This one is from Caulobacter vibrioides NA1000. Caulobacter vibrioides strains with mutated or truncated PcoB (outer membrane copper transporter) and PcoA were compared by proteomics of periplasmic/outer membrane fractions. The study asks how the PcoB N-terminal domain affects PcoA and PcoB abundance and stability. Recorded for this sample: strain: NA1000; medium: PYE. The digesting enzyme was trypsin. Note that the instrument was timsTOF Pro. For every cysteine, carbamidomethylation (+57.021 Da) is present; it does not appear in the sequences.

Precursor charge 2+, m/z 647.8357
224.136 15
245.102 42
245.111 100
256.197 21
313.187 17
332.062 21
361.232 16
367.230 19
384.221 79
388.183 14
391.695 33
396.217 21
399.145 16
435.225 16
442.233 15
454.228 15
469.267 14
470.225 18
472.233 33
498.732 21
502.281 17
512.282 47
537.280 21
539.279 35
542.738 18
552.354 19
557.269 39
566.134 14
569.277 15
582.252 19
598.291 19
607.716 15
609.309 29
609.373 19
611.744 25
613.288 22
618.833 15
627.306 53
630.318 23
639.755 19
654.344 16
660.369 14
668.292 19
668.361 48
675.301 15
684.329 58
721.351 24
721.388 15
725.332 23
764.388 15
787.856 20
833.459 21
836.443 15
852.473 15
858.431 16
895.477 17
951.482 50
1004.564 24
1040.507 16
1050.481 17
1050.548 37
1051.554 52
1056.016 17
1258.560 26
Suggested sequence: AQIAQDGPIGVPE
Probability correct: 99%
Next best: none found
Precursor mass error: +0.3 ppm | Protein's organism: Caulobacter vibrioides | Measured neutral mass: 1293.657 Da | Order not fixed by the main ion series: A1-I3, P8-G10, P12-E13
Identified fragments:
y2+: 245.111
b4+: 384.221
b7+: 684.329
b6+: 627.306
b10+: 951.482
y7+: 668.361
b5+: 512.282
b11+: 1050.548
internal PIGV: 367.230
b3+: 313.187